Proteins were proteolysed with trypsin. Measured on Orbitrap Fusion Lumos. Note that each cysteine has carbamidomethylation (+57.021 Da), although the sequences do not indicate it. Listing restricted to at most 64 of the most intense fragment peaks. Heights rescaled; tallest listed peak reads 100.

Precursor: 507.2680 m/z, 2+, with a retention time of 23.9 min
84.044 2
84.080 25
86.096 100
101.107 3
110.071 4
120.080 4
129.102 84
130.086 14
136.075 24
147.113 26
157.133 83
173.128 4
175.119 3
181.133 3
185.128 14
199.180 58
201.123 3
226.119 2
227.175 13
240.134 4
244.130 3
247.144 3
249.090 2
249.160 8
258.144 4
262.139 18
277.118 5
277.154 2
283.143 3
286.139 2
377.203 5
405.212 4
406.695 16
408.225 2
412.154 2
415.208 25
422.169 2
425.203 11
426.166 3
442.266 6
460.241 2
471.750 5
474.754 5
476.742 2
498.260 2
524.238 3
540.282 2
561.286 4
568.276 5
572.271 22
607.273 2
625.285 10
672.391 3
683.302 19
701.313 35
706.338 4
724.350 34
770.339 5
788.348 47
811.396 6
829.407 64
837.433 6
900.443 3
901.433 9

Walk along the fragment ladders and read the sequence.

Precursor: m/z 507.2680; charge: 2+; neutral mass: 1012.521 Da.

Here is the y series, read from the C-terminus and starting from water plus a proton (19.018):
y1 147.113: +128.095 = K
y2 262.139: +115.026 = D
y3 425.203: +163.064 = Y
y4 572.271: +147.068 = F
y5 701.313: +129.042 = E
y6 829.407: +128.094 = K
Gap between the last y ion and the whole peptide (MH+): 184.12 = a gap that fits A + L/I (order open)

b-ion series, N-terminus onward, starting at 1.007 (a proton):
b2 185.128: +184.121 = a gap that fits A + L/I (order open)
b4 442.266: +257.138 = a gap that fits E + K, or R + T (order open)

Putting the steps together: [184.121]KEFYDK. This is not a full sequence.

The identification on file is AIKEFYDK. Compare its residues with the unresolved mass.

184.121 Da is AI, whose residues add up to 184.121.
Calculated mass 1012.523 Da; observed 1012.521 Da.

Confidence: 99%
Fragment ions: {"L/I immonium": 86.096, "y1-H2O": 129.102, "a2": 157.133, "y6": 829.407, "y5": 701.313, "y1": 147.113, "y6^2": 415.208, "K-NH3 immonium": 84.080, "Y immonium": 136.075, "y4": 572.271, "y5-H2O": 683.302, "y2": 262.139, "y6-NH3^2": 406.695, "b2": 185.128, "y1-NH3": 130.086, "y3": 425.203, "b4": 442.266, "y6-H2O": 811.396, "internal-EF": 277.118, "y7^2": 471.750, "internal-KEFY": 568.276, "internal-KEF": 405.212, "internal-KE-H2O": 240.134, "F immonium": 120.080, "internal-KE": 258.144, "internal-FYD": 426.166, "K immonium": 101.107, "y2-H2O": 244.130, "prec-H2O^2": 498.260, "E-H2O immonium": 84.044}